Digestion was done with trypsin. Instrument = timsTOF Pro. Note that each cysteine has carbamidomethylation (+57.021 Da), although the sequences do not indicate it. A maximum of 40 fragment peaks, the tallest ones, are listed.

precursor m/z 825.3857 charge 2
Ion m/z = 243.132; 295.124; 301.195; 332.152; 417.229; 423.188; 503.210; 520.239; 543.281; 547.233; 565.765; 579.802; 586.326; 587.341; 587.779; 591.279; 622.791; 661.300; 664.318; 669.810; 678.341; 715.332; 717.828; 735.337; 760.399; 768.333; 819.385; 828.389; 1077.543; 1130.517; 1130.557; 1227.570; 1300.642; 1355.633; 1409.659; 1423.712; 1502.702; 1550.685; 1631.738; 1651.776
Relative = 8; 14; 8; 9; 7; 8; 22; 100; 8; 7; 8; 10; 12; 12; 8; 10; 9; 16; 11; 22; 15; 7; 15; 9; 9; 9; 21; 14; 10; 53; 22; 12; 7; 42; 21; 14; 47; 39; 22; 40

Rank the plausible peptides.
VPNKFDGWDAPQFE [99%]

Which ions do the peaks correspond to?
295.124 is y(2) | 423.188 is y(3) | 503.210 is y(4)-NH3 | 520.239 is y(4) | 565.765 is b(10)²⁺ | 586.326 is b(5) | 591.279 is y(5) | 661.300 is y(11)-H2O²⁺ | 669.810 is b(12)-NH3²⁺ | 1130.517 is b(10) | 1227.570 is b(11) | 1355.633 is b(12) | 1502.702 is b(13) | 1550.685 is y(13)